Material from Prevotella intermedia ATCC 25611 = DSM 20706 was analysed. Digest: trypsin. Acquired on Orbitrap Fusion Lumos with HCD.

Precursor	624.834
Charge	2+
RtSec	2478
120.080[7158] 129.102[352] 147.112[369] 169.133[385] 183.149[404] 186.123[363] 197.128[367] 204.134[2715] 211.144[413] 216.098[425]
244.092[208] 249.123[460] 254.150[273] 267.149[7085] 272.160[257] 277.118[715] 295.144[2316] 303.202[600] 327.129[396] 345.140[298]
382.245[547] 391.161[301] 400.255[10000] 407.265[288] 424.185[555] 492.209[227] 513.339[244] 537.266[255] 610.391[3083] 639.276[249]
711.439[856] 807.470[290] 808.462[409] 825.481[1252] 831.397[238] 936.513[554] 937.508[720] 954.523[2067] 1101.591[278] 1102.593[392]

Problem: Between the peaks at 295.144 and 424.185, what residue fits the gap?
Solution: For a gap of 129.041, the match is glutamate (E), with residue mass 129.043.

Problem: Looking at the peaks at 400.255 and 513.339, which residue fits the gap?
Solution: A gap of 113.084 fits leucine or isoleucine (L/I), residue mass 113.084.

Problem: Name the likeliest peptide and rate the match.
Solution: FFENTPIPVGK 99%

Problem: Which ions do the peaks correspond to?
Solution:
| m/z | ion |
|---|---|
| 120.080 | imm. F |
| 129.102 | y1-H2O |
| 147.112 | y1 |
| 169.133 | internal PV-CO |
| 183.149 | internal PI-CO |
| 186.123 | y2-H2O |
| 197.128 | internal PV |
| 204.134 | y2 |
| 211.144 | internal PI |
| 216.098 | internal NT |
| 244.092 | internal EN |
| 249.123 | internal FE-CO |
| 254.150 | internal PVG |
| 267.149 | a2 |
| 277.118 | internal FE |
| 295.144 | b2 |
| 303.202 | y3 |
| 327.129 | internal ENT-H2O |
| 345.140 | internal ENT |
| 382.245 | y4-H2O |
| 391.161 | internal FEN |
| 400.255 | y4 |
| 407.265 | internal PIPV |
| 424.185 | b3 |
| 492.209 | internal FENT |
| 513.339 | y5 |
| 610.391 | y6 |
| 639.276 | b5 |
| 711.439 | y7 |
| 807.470 | y8-H2O |
| 808.462 | y8-NH3 |
| 825.481 | y8 |
| 831.397 | b7-H2O |
| 936.513 | y9-H2O |
| 954.523 | y9 |
| 1101.591 | y10 |

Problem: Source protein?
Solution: Por secretion system protein (CLI71_08115, A0A2A6EF27), residues 303 to 313; it is shared, with other genes numbering 12.